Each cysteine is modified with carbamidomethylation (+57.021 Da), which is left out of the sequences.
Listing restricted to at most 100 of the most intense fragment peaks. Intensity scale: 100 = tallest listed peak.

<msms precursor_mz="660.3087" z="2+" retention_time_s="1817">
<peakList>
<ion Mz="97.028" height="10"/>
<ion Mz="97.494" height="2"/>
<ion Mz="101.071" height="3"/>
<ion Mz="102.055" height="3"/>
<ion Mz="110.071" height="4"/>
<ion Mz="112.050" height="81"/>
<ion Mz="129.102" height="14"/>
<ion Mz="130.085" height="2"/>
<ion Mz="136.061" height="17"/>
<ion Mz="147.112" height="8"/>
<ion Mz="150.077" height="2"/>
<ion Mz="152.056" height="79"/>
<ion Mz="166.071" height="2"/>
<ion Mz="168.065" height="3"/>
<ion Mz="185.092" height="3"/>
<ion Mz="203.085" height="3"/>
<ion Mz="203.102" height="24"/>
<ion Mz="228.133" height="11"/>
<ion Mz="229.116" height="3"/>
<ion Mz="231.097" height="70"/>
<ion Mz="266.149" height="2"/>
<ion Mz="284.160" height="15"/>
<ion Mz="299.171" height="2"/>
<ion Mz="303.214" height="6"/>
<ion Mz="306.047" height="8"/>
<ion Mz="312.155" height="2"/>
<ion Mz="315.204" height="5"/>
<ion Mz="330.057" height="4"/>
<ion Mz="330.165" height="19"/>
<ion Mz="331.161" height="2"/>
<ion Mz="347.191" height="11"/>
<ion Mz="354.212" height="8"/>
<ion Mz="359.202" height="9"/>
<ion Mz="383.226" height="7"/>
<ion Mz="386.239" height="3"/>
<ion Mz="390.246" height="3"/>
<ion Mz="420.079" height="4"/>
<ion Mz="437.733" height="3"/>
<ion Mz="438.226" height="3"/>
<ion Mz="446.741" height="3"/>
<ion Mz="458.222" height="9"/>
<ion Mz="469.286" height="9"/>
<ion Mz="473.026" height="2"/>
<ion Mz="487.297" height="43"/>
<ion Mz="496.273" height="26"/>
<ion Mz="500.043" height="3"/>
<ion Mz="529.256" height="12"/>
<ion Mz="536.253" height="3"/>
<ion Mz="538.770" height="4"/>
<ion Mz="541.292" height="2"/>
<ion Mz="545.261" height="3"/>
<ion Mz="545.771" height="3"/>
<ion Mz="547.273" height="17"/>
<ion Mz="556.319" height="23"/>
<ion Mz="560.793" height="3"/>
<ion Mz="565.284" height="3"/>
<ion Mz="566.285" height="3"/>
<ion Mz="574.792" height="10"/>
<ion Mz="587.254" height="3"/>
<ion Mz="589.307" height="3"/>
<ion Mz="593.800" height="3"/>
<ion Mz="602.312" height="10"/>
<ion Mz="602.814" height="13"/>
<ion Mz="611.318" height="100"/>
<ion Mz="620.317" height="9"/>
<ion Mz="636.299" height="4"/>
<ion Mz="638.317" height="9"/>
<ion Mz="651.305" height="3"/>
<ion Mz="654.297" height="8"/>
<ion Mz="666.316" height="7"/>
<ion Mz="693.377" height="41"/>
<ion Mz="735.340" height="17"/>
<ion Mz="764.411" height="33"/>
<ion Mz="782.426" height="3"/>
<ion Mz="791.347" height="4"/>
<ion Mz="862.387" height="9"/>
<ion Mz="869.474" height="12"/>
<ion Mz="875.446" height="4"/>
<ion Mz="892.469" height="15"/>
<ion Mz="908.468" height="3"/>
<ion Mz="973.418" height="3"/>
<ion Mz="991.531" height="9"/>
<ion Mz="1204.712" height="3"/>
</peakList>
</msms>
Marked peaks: 147.112 is y1; 303.214 is y2; 390.246 is y3; 487.297 is y4; 654.297 is y5; 791.347 is y6; 862.387 is y7; 545.261 is y9++; 231.097 is b2; 330.165 is b3; 458.222 is b4; 529.256 is b5; 666.316 is b6; 587.254 is b10++; 129.102 is y1-H2O; 130.085 is y1-NH3; 469.286 is y4-H2O; 556.319 is y5-H3PO4; 693.377 is y6-H3PO4; 347.191 is y6-H3PO4++; 764.411 is y7-H3PO4; 892.469 is y8-H3PO4; 973.418 is y8-NH3; 446.741 is y8-H3PO4++; 991.531 is y9-H3PO4; 496.273 is y9-H3PO4++; 536.253 is y9-H2O++; 560.793 is y10-H3PO4++; 312.155 is b3-H2O; 735.340 is b7-H3PO4; 203.102 is a2; 611.318 is parent-H3PO4++; 651.305 is parent-H2O++; 185.092 is int(PS); 228.133 is int(VQ); 229.116 is int(EV); 299.171 is int(VQA); 101.071 is Q immonium; 102.055 is E immonium; 110.071 is H immonium
Call: TEVQAHS(+79.97)PSRK, probability 99%
Modifications: phosphorylation on S7 | Monoisotopic mass: 1318.6031 Da | Error: -0.2 ppm | Observed mass: 1318.603 Da

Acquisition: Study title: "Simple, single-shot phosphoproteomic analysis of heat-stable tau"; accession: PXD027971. The study covers Macaca mulatta and Rattus norvegicus. Recorded for this sample: material: dorsolateral prefrontal cortex; time: 15.5 years of age; age group: young; extract: heat-stable fraction, TiO2 phosphopeptide enrichment. The peptides come from proteins digested with trypsin. What were the spectra measured on? Q Exactive.